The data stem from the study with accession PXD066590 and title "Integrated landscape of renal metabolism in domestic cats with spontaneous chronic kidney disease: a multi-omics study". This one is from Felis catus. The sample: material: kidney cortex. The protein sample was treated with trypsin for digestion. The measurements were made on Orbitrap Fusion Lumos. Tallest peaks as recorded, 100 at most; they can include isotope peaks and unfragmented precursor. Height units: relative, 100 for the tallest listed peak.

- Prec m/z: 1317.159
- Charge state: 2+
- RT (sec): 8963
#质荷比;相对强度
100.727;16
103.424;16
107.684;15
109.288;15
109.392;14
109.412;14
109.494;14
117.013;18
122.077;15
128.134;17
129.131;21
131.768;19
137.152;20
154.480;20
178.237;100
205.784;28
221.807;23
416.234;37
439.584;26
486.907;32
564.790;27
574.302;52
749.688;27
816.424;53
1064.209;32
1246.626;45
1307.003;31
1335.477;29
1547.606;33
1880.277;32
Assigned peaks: 128.13: tag reporter, 129.13: tag reporter, 416.23: b2, 574.30: b4, 816.42: b6, 1246.63: y10
Possible peptides:
1. [TMT6plex]-DAASLESQLQDTQELLQEETR 0.60
Precursor neutral mass: 2632.303 Da